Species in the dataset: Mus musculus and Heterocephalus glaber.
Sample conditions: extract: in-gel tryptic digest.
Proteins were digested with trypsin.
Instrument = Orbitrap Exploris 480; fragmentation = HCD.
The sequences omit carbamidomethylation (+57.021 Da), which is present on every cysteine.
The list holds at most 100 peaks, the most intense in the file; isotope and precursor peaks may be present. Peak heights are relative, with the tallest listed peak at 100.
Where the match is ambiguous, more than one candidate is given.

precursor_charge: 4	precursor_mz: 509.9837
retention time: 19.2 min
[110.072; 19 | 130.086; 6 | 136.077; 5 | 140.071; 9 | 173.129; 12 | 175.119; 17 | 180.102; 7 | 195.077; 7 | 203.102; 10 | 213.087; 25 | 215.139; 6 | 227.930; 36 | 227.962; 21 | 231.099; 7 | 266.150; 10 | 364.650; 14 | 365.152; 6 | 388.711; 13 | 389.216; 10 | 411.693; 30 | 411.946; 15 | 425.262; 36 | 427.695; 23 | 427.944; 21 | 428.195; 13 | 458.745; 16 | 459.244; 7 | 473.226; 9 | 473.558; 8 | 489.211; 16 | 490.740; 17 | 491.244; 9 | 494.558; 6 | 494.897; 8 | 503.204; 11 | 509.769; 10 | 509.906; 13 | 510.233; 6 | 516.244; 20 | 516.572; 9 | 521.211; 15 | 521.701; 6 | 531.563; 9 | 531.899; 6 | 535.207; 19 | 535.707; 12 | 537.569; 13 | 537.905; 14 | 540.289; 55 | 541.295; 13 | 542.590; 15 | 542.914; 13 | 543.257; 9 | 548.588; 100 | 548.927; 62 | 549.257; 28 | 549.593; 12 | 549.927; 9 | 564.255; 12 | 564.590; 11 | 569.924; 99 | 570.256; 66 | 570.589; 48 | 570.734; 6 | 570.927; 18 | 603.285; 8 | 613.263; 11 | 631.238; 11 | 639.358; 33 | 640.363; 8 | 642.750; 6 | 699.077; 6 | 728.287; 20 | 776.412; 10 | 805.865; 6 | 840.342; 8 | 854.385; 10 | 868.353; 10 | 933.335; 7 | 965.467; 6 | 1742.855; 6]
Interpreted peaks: y1+ = 175.119, y3+ = 425.262, y4+ = 540.289, y5+ = 639.358, y6+ = 776.412, y6++ = 388.711, y8++ = 490.740, y12+++ = 494.558, y13+++ = 537.569, y14++ = 854.385, y14+++ = 569.924, y14++++ = 427.695, b2+ = 231.099, y8-CH4SO++ = 458.745, b2-H2O+ = 213.087, a2+ = 203.102, internal PEDRDN(+0.98) = 728.287, imm(H) = 110.072, y6++ iso1 = 389.216, y14++++ iso1 = 427.944, y14++++ iso2 = 428.195, y8-CH4SO++ iso1 = 459.244, y8++ iso1 = 491.244, y13+++ iso1 = 537.905, y4+ iso1 = 541.295, y14+++ iso1 = 570.256, y14+++ iso2 = 570.589, y14+++ iso3 = 570.927, y5+ iso1 = 640.363
Top hit: ETVPEDRDN(+0.98)GM(+15.99)HVDHLR - 0.90
Modifications: deamidation on N9 and oxidation on M11
Chemical formula: C82H129N27O32S
Theoretical neutral mass: 2035.9018 Da
Bonds covered: 10 of 16
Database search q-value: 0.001
Precursor neutral mass: 2035.906 Da
Order taken from the database: E1-T2, D6-N9, G10-M11, H15-L16